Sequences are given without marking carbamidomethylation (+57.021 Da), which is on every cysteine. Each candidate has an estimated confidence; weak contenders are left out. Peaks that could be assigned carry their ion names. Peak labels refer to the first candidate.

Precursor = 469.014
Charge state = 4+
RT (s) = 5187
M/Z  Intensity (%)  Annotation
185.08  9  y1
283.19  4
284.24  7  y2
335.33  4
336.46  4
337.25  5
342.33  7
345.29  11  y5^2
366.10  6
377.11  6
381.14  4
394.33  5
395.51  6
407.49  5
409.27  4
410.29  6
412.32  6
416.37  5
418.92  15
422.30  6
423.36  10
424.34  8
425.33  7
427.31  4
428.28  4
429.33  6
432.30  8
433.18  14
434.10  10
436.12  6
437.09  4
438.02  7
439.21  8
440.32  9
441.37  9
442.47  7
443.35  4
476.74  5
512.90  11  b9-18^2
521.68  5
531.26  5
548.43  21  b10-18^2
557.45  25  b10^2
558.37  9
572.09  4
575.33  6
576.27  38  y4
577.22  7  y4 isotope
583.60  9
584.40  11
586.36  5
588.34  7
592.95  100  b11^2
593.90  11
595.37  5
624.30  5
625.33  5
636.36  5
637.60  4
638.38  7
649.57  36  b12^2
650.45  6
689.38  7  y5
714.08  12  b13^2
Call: K(+8)IHTEPQLSAALEYVR(+10)
Probability: 99%
Modified residues: a heavy SILAC label on K1 and a heavy SILAC label on R16
Formula: C71[13C]12H135N17[15N]6O25
Intensity explained: 46%
Bond coverage: 6 of 15
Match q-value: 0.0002
From protein: Glutamine--tRNA ligase (QARS1, P47897)
Observed mass: 1872.027 Da
Stretches of unproven order: K1-A10

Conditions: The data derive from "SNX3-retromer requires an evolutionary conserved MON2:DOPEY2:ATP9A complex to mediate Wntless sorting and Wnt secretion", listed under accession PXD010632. Taxonomy: Homo sapiens. The study identifies interaction partners of the retromer-associated sorting nexin SNX3 in human cells to understand how SNX3-retromer sorts the Wnt chaperone Wntless. GFP, GFP-SNX3 and GFP-SNX12 expressing RPE-1 cells were SILAC-labelled, immunoisolated with GFP traps, pooled and analysed together in one multiplexed LC-MS/MS dataset. Protease used: trypsin. Instrument used: LTQ Orbitrap Velos. Fragmentation used: CID. Expect fragment mass errors of up to 0.5 m/z.